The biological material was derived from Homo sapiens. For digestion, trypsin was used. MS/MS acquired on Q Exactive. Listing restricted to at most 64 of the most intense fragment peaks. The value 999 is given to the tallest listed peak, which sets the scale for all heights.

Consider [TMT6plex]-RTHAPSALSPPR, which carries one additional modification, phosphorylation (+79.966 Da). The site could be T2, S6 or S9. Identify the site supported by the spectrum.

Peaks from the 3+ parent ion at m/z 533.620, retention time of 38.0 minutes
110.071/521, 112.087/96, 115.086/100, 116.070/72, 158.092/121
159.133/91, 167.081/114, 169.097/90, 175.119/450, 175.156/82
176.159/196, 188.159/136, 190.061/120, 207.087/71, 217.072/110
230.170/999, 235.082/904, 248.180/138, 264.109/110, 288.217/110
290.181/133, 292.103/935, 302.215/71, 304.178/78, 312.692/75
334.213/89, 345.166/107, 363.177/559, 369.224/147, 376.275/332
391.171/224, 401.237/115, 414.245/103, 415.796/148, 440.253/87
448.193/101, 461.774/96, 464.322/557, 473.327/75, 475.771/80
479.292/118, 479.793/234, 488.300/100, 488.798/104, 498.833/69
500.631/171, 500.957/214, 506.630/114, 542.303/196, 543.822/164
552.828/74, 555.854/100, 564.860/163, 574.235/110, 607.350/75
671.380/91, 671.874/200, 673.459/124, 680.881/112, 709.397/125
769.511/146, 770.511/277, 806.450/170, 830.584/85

Looking at b6 2+ at 440.253 and b7 2+ at 475.771, the match is with S9, not with S6. The signal assigned to b3 2+ at 312.692, b6 2+ at 440.253 and b7 2+ at 475.771 is compatible with S9 and not with T2. The answer is S9, corresponding to [TMT6plex]-RTHAPSALS[Phospho]PPR.

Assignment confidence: fairly confident
Peak annotations: 230.170 (whole tag); 110.071 (imm. H); 175.119 (y1); 500.957 (p-H3PO4 3+); 806.450 (y8-H3PO4); 369.224 (y3); 709.397 (y7-H3PO4); 158.092 (y1-NH3); 112.087 (imm. R-NH3); 440.253 (b6 2+); 475.771 (b7 2+); 304.178 (b3-NH3 2+); 312.692 (b3 2+); 607.350 (b3-NH3)